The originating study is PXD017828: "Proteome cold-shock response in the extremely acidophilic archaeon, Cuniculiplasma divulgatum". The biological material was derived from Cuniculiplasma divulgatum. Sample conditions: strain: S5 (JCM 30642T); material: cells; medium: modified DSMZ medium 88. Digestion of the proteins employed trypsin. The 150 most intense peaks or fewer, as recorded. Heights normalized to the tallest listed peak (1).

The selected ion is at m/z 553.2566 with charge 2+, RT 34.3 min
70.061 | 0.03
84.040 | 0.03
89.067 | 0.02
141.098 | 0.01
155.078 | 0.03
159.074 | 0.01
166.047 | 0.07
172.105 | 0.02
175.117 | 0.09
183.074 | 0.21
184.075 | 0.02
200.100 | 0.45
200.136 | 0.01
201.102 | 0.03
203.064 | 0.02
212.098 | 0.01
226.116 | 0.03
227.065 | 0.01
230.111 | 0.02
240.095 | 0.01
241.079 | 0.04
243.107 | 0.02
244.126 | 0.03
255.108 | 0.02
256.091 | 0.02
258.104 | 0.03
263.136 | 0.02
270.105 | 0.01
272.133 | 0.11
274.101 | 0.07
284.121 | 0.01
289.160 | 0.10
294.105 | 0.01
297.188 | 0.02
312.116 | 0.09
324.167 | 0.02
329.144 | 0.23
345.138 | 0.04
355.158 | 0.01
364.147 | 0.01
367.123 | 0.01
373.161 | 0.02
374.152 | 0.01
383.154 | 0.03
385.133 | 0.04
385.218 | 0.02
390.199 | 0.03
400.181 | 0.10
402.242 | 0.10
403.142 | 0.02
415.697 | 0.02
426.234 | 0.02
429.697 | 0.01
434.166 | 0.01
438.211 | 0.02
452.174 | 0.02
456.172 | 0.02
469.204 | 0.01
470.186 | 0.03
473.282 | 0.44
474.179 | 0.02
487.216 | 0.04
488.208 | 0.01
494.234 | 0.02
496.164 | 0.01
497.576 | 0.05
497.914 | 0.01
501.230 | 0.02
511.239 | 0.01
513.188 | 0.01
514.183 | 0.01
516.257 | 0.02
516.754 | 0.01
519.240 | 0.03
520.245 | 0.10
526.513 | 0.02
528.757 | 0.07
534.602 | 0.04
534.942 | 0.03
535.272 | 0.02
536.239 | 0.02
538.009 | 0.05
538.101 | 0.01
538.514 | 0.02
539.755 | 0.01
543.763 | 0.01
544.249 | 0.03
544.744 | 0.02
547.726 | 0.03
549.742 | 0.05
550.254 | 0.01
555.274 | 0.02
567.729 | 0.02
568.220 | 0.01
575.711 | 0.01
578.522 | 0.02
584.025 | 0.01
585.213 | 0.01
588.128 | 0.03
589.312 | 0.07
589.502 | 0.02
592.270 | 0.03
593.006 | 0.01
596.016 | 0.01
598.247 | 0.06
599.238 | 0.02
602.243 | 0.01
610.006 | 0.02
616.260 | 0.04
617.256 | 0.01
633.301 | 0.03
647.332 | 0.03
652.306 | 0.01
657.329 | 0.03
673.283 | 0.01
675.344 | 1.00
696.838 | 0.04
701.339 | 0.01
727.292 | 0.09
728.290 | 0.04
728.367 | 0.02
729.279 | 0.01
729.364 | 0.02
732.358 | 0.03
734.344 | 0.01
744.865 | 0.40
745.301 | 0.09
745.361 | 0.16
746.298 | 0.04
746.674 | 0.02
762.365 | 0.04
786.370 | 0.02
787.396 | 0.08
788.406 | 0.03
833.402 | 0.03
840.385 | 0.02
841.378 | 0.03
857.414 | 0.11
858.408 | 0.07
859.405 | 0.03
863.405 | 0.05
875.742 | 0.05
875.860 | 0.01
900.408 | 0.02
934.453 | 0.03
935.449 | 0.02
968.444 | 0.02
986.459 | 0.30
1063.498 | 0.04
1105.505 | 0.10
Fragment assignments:
- y3-NH3+, 272.133
- y3+, 289.160
- y1+, 175.117
- y8+, 863.405
- y6-NH3+, 616.260
- y5-H2O+, 487.216
- y7+, 732.358
- y4+, 390.199
- y6+, 633.301
- precursor-H2O++, 544.249
- b2+, 243.107
- precursor-NH3++, 544.744
- y5-NH3+, 488.208
- b3+, 374.152
Sequence: NQMVQDTGGR
Chance of being right: 90%
Modifications: none | Backbone bonds with an ion: 6 of 9 | Protein match: Oxidoreductase (CPM_0352, A0A1N5SWW2) | Protein positions: 350-359 | Precursor neutral mass: 1104.499 Da